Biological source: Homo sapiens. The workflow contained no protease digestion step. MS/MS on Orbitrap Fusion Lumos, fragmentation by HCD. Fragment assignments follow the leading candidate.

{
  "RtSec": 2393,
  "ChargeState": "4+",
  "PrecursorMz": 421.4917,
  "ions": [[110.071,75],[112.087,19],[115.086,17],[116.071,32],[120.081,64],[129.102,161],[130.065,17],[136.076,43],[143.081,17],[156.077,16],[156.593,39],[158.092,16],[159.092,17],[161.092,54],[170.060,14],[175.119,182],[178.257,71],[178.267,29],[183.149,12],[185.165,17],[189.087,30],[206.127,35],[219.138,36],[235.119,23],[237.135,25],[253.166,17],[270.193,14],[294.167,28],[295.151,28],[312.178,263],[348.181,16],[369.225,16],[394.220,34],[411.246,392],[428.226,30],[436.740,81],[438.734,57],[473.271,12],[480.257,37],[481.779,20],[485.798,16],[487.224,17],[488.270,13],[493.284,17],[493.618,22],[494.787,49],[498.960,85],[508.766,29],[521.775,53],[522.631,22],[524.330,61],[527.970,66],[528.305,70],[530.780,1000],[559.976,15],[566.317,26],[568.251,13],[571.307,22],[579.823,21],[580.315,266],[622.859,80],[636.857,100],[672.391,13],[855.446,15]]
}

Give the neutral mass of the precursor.
Applying (m/z − 1.00728) × 4 yields 1681.938 Da.

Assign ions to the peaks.
y1 +R: 175.119
y2 +H: 312.178
y2^2: 156.593
y3 +V: 411.246
y3^2: 206.127
y4 +I: 524.330
y12^3: 498.960
y13^3 +S: 527.970
b2 +TS: 189.087
b8^2: 473.271
b9^2 +D: 530.780
b10^2 +V: 580.315
b11^2 +I: 636.857
y1-NH3: 158.092
y2-H2O: 294.167
y2-NH3: 295.151
y3-NH3: 394.220
b9-H2O^2: 521.775
b10-H2O^2: 571.307
a2: 161.092
int VH: 237.135
int IR: 270.193
immonium H: 110.071
immonium R-NH3: 112.087
immonium Y: 136.076
y13^3 13C: 528.305

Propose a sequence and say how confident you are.
TSPIRRYADVIVHR
Estimated confidence: firm, 99%